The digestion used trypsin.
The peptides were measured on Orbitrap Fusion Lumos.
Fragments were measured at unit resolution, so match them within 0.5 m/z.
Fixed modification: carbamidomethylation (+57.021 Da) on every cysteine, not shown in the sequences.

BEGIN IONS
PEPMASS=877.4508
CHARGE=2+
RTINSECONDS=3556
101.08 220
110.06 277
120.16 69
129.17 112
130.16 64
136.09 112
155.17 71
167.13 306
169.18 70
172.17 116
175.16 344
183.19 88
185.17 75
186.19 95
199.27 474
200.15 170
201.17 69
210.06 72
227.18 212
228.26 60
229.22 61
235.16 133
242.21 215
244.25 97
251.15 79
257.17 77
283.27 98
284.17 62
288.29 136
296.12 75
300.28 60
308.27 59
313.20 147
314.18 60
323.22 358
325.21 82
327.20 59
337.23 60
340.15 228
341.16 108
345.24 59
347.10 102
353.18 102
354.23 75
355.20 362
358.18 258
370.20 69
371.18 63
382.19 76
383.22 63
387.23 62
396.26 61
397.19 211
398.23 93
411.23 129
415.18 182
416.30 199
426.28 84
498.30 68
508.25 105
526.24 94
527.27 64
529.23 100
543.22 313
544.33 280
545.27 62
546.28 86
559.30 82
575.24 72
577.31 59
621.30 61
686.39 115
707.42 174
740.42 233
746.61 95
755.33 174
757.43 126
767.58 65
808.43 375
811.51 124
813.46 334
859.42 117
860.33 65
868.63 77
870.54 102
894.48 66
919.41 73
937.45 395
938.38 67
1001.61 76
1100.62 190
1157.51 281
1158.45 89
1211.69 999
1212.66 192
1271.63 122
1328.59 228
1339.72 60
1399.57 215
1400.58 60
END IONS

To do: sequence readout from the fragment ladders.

Since the precursor at m/z 877.4508 has charge 2+, its neutral mass is 1752.887 Da.

y ladder, starting at 19.018 for water plus a proton, read from the C-terminus:
y1 175.16: +156.14 = R
y2 288.29: +113.13 = L/I
y3 416.30: +128.01 = K/Q
y4 544.33: +128.03 = K/Q
y5 707.42: +163.09 = Y
y6 808.43: +101.01 = T
y7 937.45: +129.02 = E
y8 1100.62: +163.17 = Y
y9 1157.51: +56.89 = G
y10 1271.63: +114.12 = N
y11 1328.59: +56.96 = G
y12 1399.57: +70.98 = A
Step from the final y ion to the whole peptide (MH+): 354.32 = a gap that this step does not resolve

We read the b series from the N-terminus, starting from a proton (1.007):
b2 227.18: +226.17 = possibly E + P, or L/I + L/I
b3 355.20: +128.02 = K/Q
b4 426.28: +71.08 = A

Partial sequence: [226.17](K/Q)AGNGYETY(K/Q)(K/Q)LR. L = Leu or Ile.

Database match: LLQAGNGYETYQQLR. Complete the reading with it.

LL accounts for the 226.17 gap (calc. 226.168).
Its calculated mass is 1752.879 Da, and the precursor gives 1752.887.

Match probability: 0.99
Marked peaks: {"136.09": "Y immonium", "175.16": "y(1)", "199.27": "a(2)", "227.18": "b(2)", "288.29": "y(2)", "327.20": "a(3)", "337.23": "b(3)-H2O", "355.20": "b(3)", "416.30": "y(3)", "426.28": "b(4)", "526.24": "y(4)-H2O", "544.33": "y(4)", "545.27": "y(4) 13C", "707.42": "y(5)", "808.43": "y(6)", "868.63": "prec-H2O^2", "919.41": "y(7)-H2O", "937.45": "y(7)", "938.38": "y(7) 13C", "1100.62": "y(8)", "1157.51": "y(9)", "1158.45": "y(9) 13C", "1271.63": "y(10)", "1328.59": "y(11)", "1399.57": "y(12)", "1400.58": "y(12) 13C"}